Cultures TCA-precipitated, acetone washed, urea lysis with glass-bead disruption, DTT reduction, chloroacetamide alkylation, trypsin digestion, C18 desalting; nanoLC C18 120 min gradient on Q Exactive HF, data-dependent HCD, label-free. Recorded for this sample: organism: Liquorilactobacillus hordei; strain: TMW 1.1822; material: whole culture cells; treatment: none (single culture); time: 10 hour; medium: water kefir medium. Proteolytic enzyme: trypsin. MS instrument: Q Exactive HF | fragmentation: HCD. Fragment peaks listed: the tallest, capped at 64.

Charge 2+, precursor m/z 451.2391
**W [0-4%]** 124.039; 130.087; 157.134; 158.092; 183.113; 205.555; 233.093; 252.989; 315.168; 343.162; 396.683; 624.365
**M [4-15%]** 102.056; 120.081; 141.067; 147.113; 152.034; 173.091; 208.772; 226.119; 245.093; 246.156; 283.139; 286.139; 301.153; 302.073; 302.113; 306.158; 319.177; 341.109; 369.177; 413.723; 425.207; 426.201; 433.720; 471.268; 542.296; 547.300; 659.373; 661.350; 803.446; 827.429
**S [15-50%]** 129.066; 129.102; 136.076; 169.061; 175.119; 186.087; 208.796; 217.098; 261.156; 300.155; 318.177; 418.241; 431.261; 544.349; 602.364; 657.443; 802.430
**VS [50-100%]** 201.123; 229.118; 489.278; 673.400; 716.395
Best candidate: GQGDILGNK, 0.99
Modified residues: none | Error: -3.2 ppm | Share of listed intensity explained: 34% | Cleavages seen: 7 of 8 | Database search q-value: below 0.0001 | Species: Liquorilactobacillus hordei
Ions assigned: 129.102 is y1-H2O, 130.087 is y1-NH3, 147.113 is y1, 158.092 is a2, 169.061 is b2-NH3, 186.087 is b2, 261.156 is y2, 286.139 is internal GDI, 301.153 is y3-NH3, 318.177 is y3, 341.109 is b4-NH3, 413.723 is y8-H2O^2, 431.261 is y4, 544.349 is y5, 659.373 is y6, 716.395 is y7, 827.429 is y8-NH3
Apparently also in the isolation window: VEALATAAR/2 at m/z 451.26, with 175.119 is y1, 229.118 is b2, 246.156 is y2, 300.155 is b3, 418.241 is y4, 489.278 is y5, 602.364 is y6, 673.400 is y7